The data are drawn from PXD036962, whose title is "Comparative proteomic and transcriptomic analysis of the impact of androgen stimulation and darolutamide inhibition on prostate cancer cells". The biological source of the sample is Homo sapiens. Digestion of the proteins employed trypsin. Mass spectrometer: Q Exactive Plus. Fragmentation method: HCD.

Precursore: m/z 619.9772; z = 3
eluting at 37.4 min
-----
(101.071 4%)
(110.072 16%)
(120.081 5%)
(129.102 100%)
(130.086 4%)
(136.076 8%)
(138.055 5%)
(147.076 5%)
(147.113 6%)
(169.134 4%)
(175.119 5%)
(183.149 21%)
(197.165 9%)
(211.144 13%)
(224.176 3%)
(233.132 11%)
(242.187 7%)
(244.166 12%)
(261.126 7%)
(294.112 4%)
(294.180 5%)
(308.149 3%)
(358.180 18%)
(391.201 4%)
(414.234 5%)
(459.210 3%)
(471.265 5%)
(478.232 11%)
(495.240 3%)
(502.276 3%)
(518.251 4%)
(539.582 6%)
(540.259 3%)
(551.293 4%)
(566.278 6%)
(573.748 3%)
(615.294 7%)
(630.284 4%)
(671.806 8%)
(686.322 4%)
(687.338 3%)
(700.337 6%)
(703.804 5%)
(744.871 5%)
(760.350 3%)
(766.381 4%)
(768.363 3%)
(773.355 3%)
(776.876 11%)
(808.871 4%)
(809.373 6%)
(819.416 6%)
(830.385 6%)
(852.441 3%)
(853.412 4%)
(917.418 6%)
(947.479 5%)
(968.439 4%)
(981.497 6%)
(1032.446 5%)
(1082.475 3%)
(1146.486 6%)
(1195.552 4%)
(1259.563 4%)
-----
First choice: KIPLM[+15.9949]LNDSGSAHSM[+15.9949]PK (confidence 0.99)
Precursor error: -1.4 ppm
Share of listed intensity explained: 65%
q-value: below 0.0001
From protein: Heat shock factor protein 1 (HSF1, Q00613)
Position in protein: 208-224
Observed mass: 1856.910 Da
Ions assigned:
m/z 110.072: imm. H
m/z 129.102: y1-H2O
m/z 130.086: y1-NH3
m/z 147.113: y1
m/z 224.176: b2-H2O
m/z 242.187: b2
m/z 244.166: y2
m/z 308.149: y5^2+
m/z 358.180: internal-PLM[+15.9949]
m/z 391.201: y3
m/z 414.234: y4-CH4SO
m/z 459.210: y9^2+
m/z 471.265: b8^2+
m/z 478.232: y4
m/z 539.582: y15^3+
m/z 551.293: y5-CH4SO
m/z 573.748: y11^2+
m/z 615.294: y5
m/z 630.284: y12^2+
m/z 671.806: y13-CH4SO^2+
m/z 686.322: y6
m/z 700.337: internal-PLM[+15.9949]LND
m/z 703.804: y13^2+
m/z 760.350: y14^2+
m/z 766.381: y8-CH4SO
m/z 773.355: y7
m/z 776.876: y15-CH4SO^2+
m/z 808.871: y15^2+
m/z 809.373: y15^2+ M+1
m/z 830.385: y8
m/z 853.412: y9-CH4SO
m/z 917.418: y9
m/z 968.439: y10-CH4SO
m/z 1032.446: y10
m/z 1146.486: y11
m/z 1259.563: y12